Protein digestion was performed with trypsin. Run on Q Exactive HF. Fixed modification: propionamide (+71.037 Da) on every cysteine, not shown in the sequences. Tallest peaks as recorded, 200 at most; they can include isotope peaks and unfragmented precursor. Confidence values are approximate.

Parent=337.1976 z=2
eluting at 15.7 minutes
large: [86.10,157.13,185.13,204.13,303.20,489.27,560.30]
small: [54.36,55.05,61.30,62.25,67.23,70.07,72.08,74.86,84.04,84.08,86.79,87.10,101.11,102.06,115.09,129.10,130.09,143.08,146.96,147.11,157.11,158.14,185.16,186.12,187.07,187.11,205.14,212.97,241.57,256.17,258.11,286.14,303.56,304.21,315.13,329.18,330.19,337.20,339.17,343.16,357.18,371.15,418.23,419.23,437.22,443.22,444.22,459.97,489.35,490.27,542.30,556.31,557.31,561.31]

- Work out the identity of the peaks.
  72.08,V immonium
84.08,K-17 immonium
86.10,L/I immonium
87.10,L/I immonium 13C
101.11,K immonium
115.09,int AA-28
129.10,y1-18
130.09,y1-17
143.08,int AA
147.11,y1
157.13,a2
158.14,a2 13C
185.13,b2
186.12,y2-18
187.07,int AD
187.11,y2-17
204.13,y2
205.14,y2 13C
256.17,b3
258.11,int AAD
286.14,int ADV
303.20,y3
304.21,y3 13C
337.20,prec^2
343.16,int ADVG
357.18,int AADV
418.23,y4
489.27,y5
490.27,y5 13C
542.30,y6-18
560.30,y6
561.31,y6 13C

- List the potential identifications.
  LAADVGK
Confidence in the match: very high

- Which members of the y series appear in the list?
  y1, y2, y3, y4, y5 and y6.